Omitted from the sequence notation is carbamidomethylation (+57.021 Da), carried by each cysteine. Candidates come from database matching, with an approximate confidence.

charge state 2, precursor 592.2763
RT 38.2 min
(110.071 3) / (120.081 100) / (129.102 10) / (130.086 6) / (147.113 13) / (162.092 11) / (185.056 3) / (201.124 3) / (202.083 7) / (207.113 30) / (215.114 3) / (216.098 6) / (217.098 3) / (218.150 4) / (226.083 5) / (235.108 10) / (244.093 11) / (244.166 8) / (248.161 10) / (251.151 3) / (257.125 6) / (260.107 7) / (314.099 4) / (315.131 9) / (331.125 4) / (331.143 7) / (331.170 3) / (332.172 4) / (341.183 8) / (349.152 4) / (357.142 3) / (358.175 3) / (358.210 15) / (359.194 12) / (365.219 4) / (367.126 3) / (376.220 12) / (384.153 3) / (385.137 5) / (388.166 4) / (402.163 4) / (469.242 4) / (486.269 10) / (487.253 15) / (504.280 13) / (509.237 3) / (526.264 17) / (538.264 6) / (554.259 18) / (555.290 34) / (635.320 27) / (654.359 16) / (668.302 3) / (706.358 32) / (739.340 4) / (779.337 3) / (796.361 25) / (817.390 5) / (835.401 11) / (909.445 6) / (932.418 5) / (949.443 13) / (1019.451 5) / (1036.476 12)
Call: FSNEAMQQTK (99%)
Molecular formula: C49H78N14O18S; Calculated monoisotopic mass: 1182.5339 Da; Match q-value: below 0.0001; Species: Fusobacterium nucleatum; Residues the ladder does not order: none
Annotated peaks:
y1: 147.113
y2: 248.161
y3: 376.220
y4: 504.280
y5: 635.320
y6: 706.358
y7: 835.401
y8: 949.443
y9: 1036.476
b2: 235.108
b3: 349.152
y1-18: 129.102
y1-17: 130.086
y3-18: 358.210
y3-17: 359.194
y4-18: 486.269
y4-17: 487.253
y7-18: 817.390
y8-17: 932.418
y9-17: 1019.451
b2-18: 217.098
b3-18: 331.143
a2: 207.113
int(SN): 202.083
int(NE-28): 216.098
int(NE-18): 226.083
int(NE): 244.093
int(QQ): 257.125
int(MQ): 260.107
int(NEA): 315.131
int(SNE): 331.125
int(QQT): 358.175
int(MQQ): 388.166
int(SNEA): 402.163
imm F: 120.081

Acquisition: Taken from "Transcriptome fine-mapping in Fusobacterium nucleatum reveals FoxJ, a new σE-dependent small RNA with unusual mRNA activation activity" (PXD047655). Biological source: Fusobacterium nucleatum subsp. nucleatum ATCC 23726. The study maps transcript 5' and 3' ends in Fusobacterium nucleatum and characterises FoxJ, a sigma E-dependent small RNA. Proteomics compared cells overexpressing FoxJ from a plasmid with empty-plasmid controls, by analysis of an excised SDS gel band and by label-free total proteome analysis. Recorded for this sample: strain: ATCC 23726; material: cells; genome: NZ_CP028109.1. Peptides were generated by digestion with trypsin. Fragmentation: HCD; instrument: Orbitrap Fusion.